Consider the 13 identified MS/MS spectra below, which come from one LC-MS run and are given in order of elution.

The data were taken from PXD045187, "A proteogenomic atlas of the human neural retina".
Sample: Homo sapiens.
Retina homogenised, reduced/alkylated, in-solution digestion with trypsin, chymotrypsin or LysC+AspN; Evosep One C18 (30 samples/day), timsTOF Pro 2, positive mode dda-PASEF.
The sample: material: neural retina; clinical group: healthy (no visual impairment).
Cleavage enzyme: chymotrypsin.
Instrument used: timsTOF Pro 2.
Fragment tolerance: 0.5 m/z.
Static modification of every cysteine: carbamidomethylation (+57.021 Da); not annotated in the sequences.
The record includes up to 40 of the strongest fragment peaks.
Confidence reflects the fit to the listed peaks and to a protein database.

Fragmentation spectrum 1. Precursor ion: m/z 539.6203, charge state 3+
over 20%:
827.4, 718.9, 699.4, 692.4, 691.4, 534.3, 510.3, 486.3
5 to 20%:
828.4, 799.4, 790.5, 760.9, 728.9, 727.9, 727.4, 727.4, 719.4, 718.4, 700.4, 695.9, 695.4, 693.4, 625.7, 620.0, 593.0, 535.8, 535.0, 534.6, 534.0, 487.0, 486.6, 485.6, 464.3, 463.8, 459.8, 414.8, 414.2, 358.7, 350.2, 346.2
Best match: ARPGTTDQVPRQKY, 90%
Fragment matches: y5(2+) at 346.2; b7(2+) at 350.2; b8(2+) at 414.2; y7(2+) at 459.8; b9(2+) at 463.8; prec-H2O(3+) at 534.0; y5 at 691.4; y5 13C at 692.4; y12(2+) at 695.4; b7 at 699.4; b7 13C at 700.4; b13(2+) at 718.4; y6 at 790.5; b8 at 827.4; b8 13C at 828.4

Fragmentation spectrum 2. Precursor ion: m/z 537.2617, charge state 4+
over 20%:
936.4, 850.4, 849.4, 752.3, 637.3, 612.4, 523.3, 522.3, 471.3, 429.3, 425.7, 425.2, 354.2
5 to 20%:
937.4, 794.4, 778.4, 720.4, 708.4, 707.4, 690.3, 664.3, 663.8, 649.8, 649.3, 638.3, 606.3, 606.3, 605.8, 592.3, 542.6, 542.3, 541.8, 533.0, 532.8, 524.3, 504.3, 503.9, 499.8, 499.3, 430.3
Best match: RSGKYDLDFKSPDDPSRY, 99%
Fragment matches: b6(2+) at 354.2; y3 at 425.2; b4 at 429.3; y4-H2O or b13(3+) at 504.3; y4 at 522.3; y4 13C at 523.3; b9(2+) at 541.8; b5 at 592.3; b10(2+) at 605.8; y5 at 637.3; y5 13C at 638.3; b11(2+) at 649.3; y11(2+) at 663.8; b6-NH3 at 690.3; b6 at 707.4; y12(2+) at 720.4; y6 at 752.3; y7 at 849.4; y7 13C at 850.4; y8 at 936.4; y8 13C at 937.4

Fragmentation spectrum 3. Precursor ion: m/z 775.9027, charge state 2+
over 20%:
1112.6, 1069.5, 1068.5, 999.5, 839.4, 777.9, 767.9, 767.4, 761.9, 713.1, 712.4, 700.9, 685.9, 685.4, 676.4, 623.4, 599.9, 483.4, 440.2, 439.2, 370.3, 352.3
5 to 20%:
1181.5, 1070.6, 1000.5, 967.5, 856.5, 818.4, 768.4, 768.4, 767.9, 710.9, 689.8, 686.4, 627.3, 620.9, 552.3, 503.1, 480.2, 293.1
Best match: AGKILNDDTALKEY, 99%
Fragment matches: y2-H2O at 293.1; b4-H2O at 352.3; b4 at 370.3; y3 at 439.2; y3 13C at 440.2; b5 at 483.4; y4 at 552.3; b12(2+) at 620.9; y5 at 623.4; b13(2+) at 685.4; b7 at 712.4; y7 at 839.4; b10 at 999.5; b10 13C at 1000.5; y9 at 1068.5; b11 at 1112.6; y10 at 1181.5

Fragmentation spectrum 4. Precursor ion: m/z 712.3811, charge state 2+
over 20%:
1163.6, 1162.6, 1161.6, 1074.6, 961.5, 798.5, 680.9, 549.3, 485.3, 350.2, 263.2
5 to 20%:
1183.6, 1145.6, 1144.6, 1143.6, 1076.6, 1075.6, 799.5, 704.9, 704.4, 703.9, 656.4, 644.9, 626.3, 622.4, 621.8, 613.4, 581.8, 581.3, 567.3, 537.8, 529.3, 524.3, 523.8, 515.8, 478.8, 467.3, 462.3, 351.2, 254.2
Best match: LKNEKGQYISPF, 99%
Fragment matches: y2 at 263.2; y3 at 350.2; y3 13C at 351.2; b4-H2O at 467.3; b4 at 485.3; b9(2+) at 537.8; b10(2+) at 581.3; b5 at 613.4; y5 at 626.3; b7 at 798.5; b7 13C at 799.5; b8 at 961.5; b9 at 1074.6; b9 13C at 1075.6; b10-H2O at 1143.6; b10 at 1161.6; b10 13C at 1162.6

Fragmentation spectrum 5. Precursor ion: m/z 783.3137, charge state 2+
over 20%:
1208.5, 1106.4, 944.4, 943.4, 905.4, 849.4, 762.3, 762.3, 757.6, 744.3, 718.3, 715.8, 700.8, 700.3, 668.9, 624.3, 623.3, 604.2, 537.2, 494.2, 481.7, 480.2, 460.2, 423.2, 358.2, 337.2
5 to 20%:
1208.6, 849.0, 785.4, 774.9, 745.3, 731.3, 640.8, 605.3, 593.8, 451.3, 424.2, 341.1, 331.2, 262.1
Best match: QMAYEPQGGSGYDY, 99%
Fragment matches: b3 at 331.2; y3 at 460.2; b4 at 494.2; y5 at 604.2; b5 at 623.3; y7-H2O at 700.3; y7 at 718.3; b8 at 905.4; y9 at 943.4; b11 at 1106.4

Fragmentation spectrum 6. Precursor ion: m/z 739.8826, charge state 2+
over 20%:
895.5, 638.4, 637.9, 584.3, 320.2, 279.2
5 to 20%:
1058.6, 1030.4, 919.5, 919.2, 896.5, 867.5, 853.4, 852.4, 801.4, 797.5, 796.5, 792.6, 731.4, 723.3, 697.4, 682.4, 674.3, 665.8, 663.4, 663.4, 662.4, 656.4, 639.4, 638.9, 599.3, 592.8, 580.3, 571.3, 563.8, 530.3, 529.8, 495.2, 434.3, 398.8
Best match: RIPKSDVVYTDW, 99%
Fragment matches: y2 at 320.2; b7(2+) at 398.8; b4 at 495.2; b9(2+) at 529.8; b10(2+) at 580.3; y4 at 584.3; b11(2+) at 637.9; b6 at 697.4; b7 at 796.5; b7 13C at 797.5; a8 at 867.5; b8 at 895.5; b8 13C at 896.5; b9 at 1058.6

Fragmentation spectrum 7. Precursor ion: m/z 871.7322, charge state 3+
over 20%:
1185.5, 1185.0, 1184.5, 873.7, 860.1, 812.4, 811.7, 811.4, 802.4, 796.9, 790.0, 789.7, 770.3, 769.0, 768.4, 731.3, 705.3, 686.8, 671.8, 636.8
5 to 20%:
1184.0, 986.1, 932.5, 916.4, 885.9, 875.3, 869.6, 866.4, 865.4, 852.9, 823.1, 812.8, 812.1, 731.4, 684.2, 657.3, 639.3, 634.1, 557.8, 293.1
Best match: FVGGIKEDTEEHHLRDYFEEY, 90%
Fragment matches: y2-H2O at 293.1; b12(2+) at 671.8; b7 at 731.4; b19(3+) at 768.4; y19(3+) at 789.7; b14(2+) at 796.9; b20(3+) at 811.7; y20(3+) at 823.1; y6 at 865.4; b15(2+) or y13-H2O(2+) at 875.3; b16(2+) at 932.5; y19(2+) at 1184.5

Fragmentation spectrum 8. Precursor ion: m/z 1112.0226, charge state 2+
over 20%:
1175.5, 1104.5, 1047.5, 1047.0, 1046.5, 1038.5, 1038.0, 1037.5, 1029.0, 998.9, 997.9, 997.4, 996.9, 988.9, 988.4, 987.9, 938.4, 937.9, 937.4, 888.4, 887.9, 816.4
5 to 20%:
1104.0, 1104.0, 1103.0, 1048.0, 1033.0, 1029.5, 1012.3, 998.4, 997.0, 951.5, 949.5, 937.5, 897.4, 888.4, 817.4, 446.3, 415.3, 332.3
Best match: VDMSRVQDDEVGDGTTSVTVL, 90%
Fragment matches: y3 at 332.3; b4-H2O at 415.3; b7 at 816.4; b7 13C at 817.4; y10 at 949.5; b19(2+) at 996.9; b9-NH3 at 1029.5; b9 at 1046.5; prec-H2O(2+) at 1103.0; b10 at 1175.5

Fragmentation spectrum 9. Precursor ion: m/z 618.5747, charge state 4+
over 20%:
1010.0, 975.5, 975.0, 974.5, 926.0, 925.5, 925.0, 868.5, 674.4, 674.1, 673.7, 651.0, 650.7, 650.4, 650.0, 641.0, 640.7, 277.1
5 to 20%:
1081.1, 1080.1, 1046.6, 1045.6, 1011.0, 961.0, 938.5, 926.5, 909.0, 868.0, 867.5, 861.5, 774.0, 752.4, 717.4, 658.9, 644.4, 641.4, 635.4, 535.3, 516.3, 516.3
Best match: KTAIGKAGYTDKVVIGMDVAASEF, 90%
Fragment matches: b15(3+) at 516.3; b16(3+) at 535.3; b19(3+) at 650.4; b20(3+) at 674.1; b17(2+) at 867.5; b18(2+) at 925.0; b19(2+) at 975.0; b20(2+) at 1010.0; b21(2+) at 1045.6; b22-H2O(2+) at 1080.1

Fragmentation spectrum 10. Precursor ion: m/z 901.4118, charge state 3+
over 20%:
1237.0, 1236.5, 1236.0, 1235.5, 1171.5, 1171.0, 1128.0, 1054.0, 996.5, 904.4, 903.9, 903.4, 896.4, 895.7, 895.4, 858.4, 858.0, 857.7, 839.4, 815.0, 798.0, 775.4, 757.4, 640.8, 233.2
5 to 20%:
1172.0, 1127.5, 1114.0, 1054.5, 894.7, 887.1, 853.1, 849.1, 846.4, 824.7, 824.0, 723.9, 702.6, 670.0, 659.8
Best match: SSQHQARIEIESFYEGEDFSETL, 90%
Fragment matches: y2 at 233.2; b13(2+) at 757.4; b21(3+) at 824.0; b14(2+) at 839.4; b22(3+) at 858.0; prec-H2O(3+) at 895.4; b15(2+) at 903.4; b17(2+) at 996.5; b18(2+) at 1054.0; b19(2+) at 1128.0; b20(2+) at 1171.5; b21(2+) at 1236.0

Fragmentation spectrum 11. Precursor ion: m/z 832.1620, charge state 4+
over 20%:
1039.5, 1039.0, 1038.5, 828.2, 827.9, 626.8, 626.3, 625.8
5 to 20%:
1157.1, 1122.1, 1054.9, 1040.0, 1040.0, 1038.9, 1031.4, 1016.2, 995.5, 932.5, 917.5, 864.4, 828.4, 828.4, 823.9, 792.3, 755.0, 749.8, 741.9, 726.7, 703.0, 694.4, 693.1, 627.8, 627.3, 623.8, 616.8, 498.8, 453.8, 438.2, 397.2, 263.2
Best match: YNEATGGKYVPRAVLVDLEPGTMDSVRSGPF, 90%
Fragment matches: y2 at 263.2; y12(2+) at 625.8; b19(3+) or b7 at 693.1; prec-H2O(4+) at 827.9; y8 at 864.4; b17(2+) at 917.5; y9 at 995.5; b19(2+) at 1039.0; y21(2+) at 1122.1; b22-H2O(2+) at 1157.1

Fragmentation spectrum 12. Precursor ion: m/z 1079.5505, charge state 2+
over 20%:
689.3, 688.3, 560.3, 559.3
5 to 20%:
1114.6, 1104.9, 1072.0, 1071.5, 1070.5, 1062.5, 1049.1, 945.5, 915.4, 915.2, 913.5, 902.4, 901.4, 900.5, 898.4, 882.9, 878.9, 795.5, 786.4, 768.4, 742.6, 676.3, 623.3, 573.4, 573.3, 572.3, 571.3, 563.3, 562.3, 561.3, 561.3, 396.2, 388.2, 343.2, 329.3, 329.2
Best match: SM[Oxidation]VVQDGIVKALNVEPDGTGL, 90%
Fragment matches: y4-H2O at 329.3; y6 at 559.3; y6 13C at 560.3; b5 at 561.3; b6 at 676.3; y7 at 688.3; y7 13C at 689.3; y9 at 901.4; b9 at 945.5; prec-H2O(2+) at 1070.5

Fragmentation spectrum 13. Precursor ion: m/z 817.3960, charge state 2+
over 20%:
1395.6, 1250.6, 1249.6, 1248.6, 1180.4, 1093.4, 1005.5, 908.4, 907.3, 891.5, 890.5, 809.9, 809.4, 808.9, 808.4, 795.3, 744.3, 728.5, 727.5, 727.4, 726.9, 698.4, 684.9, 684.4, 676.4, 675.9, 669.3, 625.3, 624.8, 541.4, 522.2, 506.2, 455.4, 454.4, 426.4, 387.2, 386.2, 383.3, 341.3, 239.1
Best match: VKLISWYDNEFGY, 99%
Fragment matches: y2 at 239.1; b3 at 341.3; y3 at 386.2; y3 13C at 387.2; a4 at 426.4; b4 at 454.4; b4 13C at 455.4; b5 at 541.4; b10(2+) at 624.8; b11(2+) at 698.4; b12(2+) at 726.9; b6 at 727.5; b6 13C at 728.5; y6 at 744.3; prec-H2O(2+) at 808.4; b7 at 890.5; b7 13C at 891.5; y7 at 907.3; y7 13C at 908.4; b8 at 1005.5; y8 at 1093.4; y9 at 1180.4; b10 at 1248.6; b10 13C at 1249.6; b11 at 1395.6